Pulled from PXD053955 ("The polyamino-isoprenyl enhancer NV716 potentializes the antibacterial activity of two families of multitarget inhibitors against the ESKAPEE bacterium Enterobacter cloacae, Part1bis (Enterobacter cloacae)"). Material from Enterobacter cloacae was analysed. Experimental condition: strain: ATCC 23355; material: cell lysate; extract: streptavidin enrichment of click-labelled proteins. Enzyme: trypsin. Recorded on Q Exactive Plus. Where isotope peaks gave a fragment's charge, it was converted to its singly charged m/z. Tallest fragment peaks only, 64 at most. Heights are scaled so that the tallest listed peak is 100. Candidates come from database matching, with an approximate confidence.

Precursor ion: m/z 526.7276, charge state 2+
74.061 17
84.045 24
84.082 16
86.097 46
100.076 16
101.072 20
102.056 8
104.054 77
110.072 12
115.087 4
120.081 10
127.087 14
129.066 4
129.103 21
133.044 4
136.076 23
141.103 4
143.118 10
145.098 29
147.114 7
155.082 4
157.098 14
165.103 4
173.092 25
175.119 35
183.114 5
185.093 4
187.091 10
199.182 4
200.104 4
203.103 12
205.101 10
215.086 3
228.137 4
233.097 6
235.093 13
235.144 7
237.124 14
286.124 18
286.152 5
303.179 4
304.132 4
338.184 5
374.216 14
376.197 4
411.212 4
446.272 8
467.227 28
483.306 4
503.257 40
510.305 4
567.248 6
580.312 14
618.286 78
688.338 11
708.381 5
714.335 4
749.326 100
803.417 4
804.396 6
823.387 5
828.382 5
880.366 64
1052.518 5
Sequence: ATMMDEAQR (confident, 99%)
Modified residues: none
Chemical formula: C40H69N13O16S2
Calculated monoisotopic mass: 1051.4427 Da
Error: -1.9 ppm
Intensity explained: 60%
Cleavages seen: 7 of 8
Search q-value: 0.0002
Source protein: 4-hydroxy-3-methylbut-2-en-1-yl diphosphate synthase (flavodoxin) (ispG, A0A7H8UF47)
Taxon: Enterobacter cloacae
Order taken from the database: A1-T2
Annotated peaks: 749.326 -> y6, 618.286 -> y5, 104.054 -> imm. M, 880.366 -> y7, 503.257 -> y4, 175.119 -> y1, 145.098 -> a2, 173.092 -> b2, 84.045 -> imm. E-H2O, 101.072 -> imm. Q, 286.124 -> b3-H2O, 74.061 -> imm. T, 374.216 -> y3, 205.101 -> int TM-CO, 102.056 -> imm. E, 233.097 -> int TM, 286.152 -> y2-NH3, 303.179 -> y2, 304.132 -> b3, 155.082 -> b2-H2O, 200.104 -> int AQ, 215.086 -> int TM-H2O